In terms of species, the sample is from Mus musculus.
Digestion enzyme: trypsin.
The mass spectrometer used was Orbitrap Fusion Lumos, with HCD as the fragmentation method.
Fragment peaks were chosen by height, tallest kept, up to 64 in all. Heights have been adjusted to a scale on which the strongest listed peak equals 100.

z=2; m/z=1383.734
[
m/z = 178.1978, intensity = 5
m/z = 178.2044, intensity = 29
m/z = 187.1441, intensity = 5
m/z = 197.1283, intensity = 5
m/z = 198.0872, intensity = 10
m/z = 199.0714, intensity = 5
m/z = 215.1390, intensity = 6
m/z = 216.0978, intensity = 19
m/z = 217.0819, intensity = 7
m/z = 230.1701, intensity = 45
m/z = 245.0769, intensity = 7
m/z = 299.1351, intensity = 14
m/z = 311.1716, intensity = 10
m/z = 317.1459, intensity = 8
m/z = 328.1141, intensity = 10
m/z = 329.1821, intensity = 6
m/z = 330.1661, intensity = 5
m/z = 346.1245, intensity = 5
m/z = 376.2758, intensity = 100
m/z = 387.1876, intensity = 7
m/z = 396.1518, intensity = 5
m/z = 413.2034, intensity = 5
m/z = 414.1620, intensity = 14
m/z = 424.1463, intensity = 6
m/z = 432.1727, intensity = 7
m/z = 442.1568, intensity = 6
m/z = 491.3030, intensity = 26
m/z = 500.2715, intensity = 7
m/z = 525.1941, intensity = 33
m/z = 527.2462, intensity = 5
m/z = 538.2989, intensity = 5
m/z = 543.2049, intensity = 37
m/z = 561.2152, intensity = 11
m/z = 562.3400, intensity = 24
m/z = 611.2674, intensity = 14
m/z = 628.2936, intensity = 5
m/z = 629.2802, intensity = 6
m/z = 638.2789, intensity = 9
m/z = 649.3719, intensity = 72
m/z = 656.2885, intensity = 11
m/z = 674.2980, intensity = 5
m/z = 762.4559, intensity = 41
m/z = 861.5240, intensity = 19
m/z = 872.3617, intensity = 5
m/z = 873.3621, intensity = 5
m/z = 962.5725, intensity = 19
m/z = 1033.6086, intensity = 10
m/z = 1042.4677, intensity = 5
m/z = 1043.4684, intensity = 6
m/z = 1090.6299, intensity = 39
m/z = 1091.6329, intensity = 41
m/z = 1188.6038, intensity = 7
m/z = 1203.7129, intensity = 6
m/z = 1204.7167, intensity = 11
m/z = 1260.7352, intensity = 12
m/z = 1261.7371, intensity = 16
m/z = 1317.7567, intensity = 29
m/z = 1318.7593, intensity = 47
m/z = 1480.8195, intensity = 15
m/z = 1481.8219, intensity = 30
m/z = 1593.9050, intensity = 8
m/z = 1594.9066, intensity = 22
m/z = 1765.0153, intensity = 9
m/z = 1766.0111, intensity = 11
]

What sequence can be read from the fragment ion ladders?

The uncharged mass of the precursor at m/z 1383.734 (2+) is 2765.453 Da.

y ladder from the C-terminus, baseline water + proton = 19.018:
y1 376.2758: +357.2580 = K(+229.16)
y2 491.3030: +115.0272 = D
y3 562.3400: +71.0370 = A
y4 649.3719: +87.0319 = S
y5 762.4559: +113.0840 = L/I
y6 861.5240: +99.0681 = V
y7 962.5725: +101.0485 = T
y8 1033.6086: +71.0361 = A
y9 1090.6299: +57.0213 = G
y10 1203.7129: +113.0830 = L/I
y11 1260.7352: +57.0223 = G
y12 1317.7567: +57.0215 = G
y13 1480.8195: +163.0628 = Y
y14 1593.9050: +113.0855 = L/I
From the last y ion to the intact peptide (MH+): 1172.56 = a gap (residues unknown)

b ladder from the N-terminus, baseline proton = 1.007:
b2 245.0769: +244.0696 = possibly D + E, or M(+15.99) + P
b3 346.1245: +101.0476 = T
b5 561.2152: +215.0907 = possibly N + T, or Q + S
b6 674.2980: +113.0828 = L/I

Between the cleavages of b 674.2980 and y 1593.9050, by the precursor mass: 499.27 = a gap (residues unknown)

That gives (244.0696 Da)T(215.0907 Da)L(499.27 Da)LYGGLGATVLSADK[+229.1629]; these steps do not settle the rest. Any L could be I.

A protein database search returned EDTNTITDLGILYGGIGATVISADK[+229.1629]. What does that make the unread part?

ED weighs 244.070, for the gap of 244.0696.
NT weighs 215.091, for the gap of 215.0907.
TDLGI weighs 499.264, for the gap of 499.27.
The peptide's calculated mass is 2765.454 Da.

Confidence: very high, 99%
Fragment annotation: 376.28 = y1, 649.37 = y4, 230.17 = tag ion, 1091.63 = y9 iso1, 762.46 = y5, 1090.63 = y9, 543.20 = b5-H2O, 1317.76 = y12, 491.30 = y2, 562.34 = y3, 962.57 = y7, 216.10 = internal TN, 861.52 = y6, 1261.74 = y11 iso1, 1480.82 = y13, 299.14 = internal TNT-H2O, 1260.74 = y11, 656.29 = b6-H2O, 561.22 = b5, 328.11 = b3-H2O, 311.17 = internal NTI-H2O, 198.09 = internal TN-H2O, 1033.61 = y8, 1593.91 = y14, 317.15 = internal TNT, 432.17 = internal DTNT, 387.19 = internal TDLG, 245.08 = b2, 217.08 = a2, 1043.47 = b10-H2O iso1, 442.16 = b4-H2O, 1203.71 = y10, 329.18 = internal NTI, 215.14 = internal TI, 346.12 = b3, 873.36 = b8-H2O iso1, 187.14 = internal TI-CO, 1042.47 = b10-H2O, 872.36 = b8-H2O, 330.17 = internal ITD, 674.30 = b6, 197.13 = internal TI-H2O